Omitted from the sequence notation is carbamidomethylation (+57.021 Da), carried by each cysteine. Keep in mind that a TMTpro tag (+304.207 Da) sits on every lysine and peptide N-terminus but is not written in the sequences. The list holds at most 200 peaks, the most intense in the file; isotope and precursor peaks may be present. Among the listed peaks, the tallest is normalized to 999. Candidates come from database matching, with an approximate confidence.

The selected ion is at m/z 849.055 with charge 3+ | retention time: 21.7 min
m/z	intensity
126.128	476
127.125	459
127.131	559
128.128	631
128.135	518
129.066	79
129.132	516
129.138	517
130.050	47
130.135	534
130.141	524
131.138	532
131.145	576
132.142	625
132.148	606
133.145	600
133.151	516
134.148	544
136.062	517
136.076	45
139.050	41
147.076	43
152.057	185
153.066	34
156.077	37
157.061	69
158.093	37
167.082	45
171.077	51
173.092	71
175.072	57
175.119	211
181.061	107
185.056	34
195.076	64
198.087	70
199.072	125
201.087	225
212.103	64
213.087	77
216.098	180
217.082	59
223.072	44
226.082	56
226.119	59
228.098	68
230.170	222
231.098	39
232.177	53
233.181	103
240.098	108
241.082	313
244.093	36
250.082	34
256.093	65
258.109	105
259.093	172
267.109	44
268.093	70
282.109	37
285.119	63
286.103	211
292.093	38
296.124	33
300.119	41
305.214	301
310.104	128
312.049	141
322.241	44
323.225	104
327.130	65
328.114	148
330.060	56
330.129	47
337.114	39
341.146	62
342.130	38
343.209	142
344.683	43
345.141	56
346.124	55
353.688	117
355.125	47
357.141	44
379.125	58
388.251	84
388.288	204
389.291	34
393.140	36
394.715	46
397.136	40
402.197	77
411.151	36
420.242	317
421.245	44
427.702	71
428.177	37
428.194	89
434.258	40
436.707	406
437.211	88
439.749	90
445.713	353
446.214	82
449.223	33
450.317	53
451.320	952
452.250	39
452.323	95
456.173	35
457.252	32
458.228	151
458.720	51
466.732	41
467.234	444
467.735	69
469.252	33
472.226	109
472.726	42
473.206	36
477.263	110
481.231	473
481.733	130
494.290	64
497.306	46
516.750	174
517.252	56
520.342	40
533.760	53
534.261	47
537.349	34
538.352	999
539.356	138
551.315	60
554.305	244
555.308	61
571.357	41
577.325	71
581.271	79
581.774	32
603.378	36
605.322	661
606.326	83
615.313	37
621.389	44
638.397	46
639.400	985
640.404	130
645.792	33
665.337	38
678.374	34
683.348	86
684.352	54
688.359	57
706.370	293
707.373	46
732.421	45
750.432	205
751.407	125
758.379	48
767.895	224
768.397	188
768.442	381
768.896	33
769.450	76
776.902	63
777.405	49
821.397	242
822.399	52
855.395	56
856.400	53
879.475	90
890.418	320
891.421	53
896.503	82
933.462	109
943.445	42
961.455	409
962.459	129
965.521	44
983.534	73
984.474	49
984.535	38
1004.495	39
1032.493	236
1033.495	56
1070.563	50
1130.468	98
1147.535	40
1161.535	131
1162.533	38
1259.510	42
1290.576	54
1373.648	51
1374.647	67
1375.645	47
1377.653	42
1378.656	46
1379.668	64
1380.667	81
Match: DGQTDS(+79.97)AAEESSSQETSK, 99%
Modified residues: phosphorylation on S6; Molecular formula: C86[13C]14H164N23[15N]4O47P; Theoretical neutral mass: 2544.1362 Da; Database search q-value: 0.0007; Observed mass: 2544.143 Da
Explained peaks:
mz,ion
126.128,reporter ion
127.125,reporter ion
127.131,reporter ion
128.128,reporter ion
128.135,reporter ion
129.132,reporter ion
129.138,reporter ion
130.135,reporter ion
130.141,reporter ion
131.138,reporter ion
131.145,reporter ion
132.142,reporter ion
132.148,reporter ion
133.145,reporter ion
133.151,reporter ion
134.148,reporter ion
147.076,int. SS-CO
157.061,int. SS-H2O
173.092,int. AE-CO
175.072,int. SS
198.087,int. SQ-H2O
199.072,int. TD-H2O
201.087,int. AE
213.087,int. ET-H2O
216.098,int. SQ
217.082,int. TD
231.098,int. ET
240.098,int. QE-H2O
241.082,int. EE-H2O
258.109,int. QE
259.093,int. EE
305.214,tag ion
327.130,int. QTD-H2O
328.114,int. EES-H2O
330.129,int. AEE
345.141,int. QTD
346.124,int. EES
420.242,b1
421.245,b1 isotope
439.749,y5-H2O++
451.320,y1
452.323,y1 isotope
477.263,b2
520.342,y2-H2O
538.352,y2
539.356,y2 isotope
577.325,a3
605.322,b3
606.326,b3 isotope
621.389,y3-H2O
639.400,y3
640.404,y3 isotope
678.374,a4
688.359,b4-H2O
706.370,b4
707.373,b4 isotope
750.432,y4-H2O
768.442,y4
769.450,y4 isotope
821.397,b5
822.399,b5 isotope
879.475,y5-NH3
890.418,b6-H3PO4
891.421,b6-H3PO4 isotope
896.503,y5
961.455,b7-H3PO4
962.459,b7-H3PO4 isotope
965.521,y6-H2O
983.534,y6
984.535,y6 isotope
1032.493,b8-H3PO4
1033.495,b8-H3PO4 isotope
1070.563,y7
1130.468,b8
1161.535,b9-H3PO4
1162.533,b9-H3PO4 isotope
1259.510,b9
1290.576,b10-H3PO4

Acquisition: The analysed material came from Mus musculus. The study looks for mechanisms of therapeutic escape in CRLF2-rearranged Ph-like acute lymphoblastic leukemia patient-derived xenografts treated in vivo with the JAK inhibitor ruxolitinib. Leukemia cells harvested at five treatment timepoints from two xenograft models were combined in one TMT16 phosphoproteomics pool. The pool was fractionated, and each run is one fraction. Experimental condition: run type: fraction series; material: leukemia cells from xenograft; health: CRLF2-rearranged Ph-like B-cell acute lymphoblastic leukemia; treatment: ruxolitinib in vivo; extract: TiO2 phosphopeptide enrichment; mixed channels: ruxolitinib 0, 3, 7, 28, 56 days in two xenograft models; fraction: 5. Protein cleavage by trypsin. MS instrument: Q Exactive HF | fragmentation: HCD.